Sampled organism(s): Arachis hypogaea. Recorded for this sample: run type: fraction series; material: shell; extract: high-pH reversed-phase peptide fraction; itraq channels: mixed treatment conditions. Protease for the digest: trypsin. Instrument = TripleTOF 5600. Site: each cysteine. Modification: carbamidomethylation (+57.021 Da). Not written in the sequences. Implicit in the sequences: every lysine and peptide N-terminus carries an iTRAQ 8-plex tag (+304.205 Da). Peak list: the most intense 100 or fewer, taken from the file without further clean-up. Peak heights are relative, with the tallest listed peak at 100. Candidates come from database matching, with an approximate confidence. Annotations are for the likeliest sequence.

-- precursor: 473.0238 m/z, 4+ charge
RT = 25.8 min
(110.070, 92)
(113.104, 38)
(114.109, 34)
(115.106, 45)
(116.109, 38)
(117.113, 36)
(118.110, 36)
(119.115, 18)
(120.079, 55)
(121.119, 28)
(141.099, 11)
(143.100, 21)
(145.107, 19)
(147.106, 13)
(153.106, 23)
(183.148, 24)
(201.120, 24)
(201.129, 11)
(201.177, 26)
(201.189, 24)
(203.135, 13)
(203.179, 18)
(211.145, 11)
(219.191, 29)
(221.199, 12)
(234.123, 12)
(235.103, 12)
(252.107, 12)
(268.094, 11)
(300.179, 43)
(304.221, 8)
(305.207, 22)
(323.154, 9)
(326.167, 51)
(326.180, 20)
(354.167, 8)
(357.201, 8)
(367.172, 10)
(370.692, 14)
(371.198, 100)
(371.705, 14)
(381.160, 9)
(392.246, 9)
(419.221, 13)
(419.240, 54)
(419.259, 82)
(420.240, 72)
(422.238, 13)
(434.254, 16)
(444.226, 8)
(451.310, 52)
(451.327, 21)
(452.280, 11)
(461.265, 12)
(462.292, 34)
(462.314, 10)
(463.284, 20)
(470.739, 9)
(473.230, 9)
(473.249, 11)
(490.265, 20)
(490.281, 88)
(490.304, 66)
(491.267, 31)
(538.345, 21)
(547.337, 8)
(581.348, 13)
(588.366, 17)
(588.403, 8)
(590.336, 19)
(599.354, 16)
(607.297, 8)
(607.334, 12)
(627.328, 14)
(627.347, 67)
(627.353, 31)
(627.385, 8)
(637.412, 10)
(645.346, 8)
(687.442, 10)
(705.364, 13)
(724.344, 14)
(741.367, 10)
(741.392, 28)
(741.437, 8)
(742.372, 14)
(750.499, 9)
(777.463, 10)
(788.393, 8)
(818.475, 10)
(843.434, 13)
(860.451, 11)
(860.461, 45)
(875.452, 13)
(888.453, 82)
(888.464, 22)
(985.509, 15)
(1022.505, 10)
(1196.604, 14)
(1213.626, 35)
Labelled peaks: b(1)+ (420.240); y(6)-NH3++ (490.304); y(1)+ (451.310); tag reporter (115.106); tag reporter (116.109); tag reporter (113.104); tag reporter (118.110); tag reporter (117.113); tag reporter (114.109); b(2)+ (491.267); tag reporter (121.119); intact tag (305.207); y(2)+ (538.345); a(2)+ (463.284); b(3)+ (590.336); tag reporter (119.115); b(4)+ (705.364); y(3)+ (637.412); b(7)-H2O+ (1022.505); y(4)+ (750.499); a(1)+ (392.246); b(5)-H2O+ (788.393)
Peptide matches:
  DAVDTSFVLVSK	near certain, 99%
Elemental formula: C71[13C]14H141N19[15N]2O26
Calculated mass: 1888.0767 Da
Precursor mass error: -5.6 ppm
Share of listed intensity explained: 27%
Observed mass: 1888.066 Da
Residues whose order the peaks leave open: T5-V8